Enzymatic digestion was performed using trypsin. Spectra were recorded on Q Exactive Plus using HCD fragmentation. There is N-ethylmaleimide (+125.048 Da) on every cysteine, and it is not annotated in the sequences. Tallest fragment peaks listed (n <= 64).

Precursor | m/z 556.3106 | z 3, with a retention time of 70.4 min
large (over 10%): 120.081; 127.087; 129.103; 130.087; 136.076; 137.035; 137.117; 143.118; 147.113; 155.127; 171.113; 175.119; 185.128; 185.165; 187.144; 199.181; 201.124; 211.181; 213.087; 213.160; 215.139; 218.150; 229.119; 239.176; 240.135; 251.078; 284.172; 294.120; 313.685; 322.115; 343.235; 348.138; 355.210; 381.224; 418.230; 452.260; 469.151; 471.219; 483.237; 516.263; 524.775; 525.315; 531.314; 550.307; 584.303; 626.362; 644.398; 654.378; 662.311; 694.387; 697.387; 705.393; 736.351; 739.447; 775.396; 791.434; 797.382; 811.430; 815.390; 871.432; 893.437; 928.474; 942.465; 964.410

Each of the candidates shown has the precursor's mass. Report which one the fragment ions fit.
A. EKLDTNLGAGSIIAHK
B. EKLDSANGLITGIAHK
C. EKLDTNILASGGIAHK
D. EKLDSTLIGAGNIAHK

EKLDSANGLITGIAHK, choice B. Matched b and y fragment ions: 4 for A, 10 for B, 5 for C and 4 for D.

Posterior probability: 0.99
Interpreted peaks:
  147.113 y_1 +K
  284.172 y_2 +H
  355.210 y_3 +A
  525.315 y_5 +GI
  626.362 y_6 +T
  313.685 y_6²⁺
  739.447 y_7 +I
  705.393 y_14²⁺
  815.390 b_8
  928.474 b_9 +L
  129.103 y_1-H2O
  130.087 y_1-NH3
  240.135 b_2-H2O
  797.382 b_8-H2O
  343.235 a_3
  550.307 precursor-H2O³⁺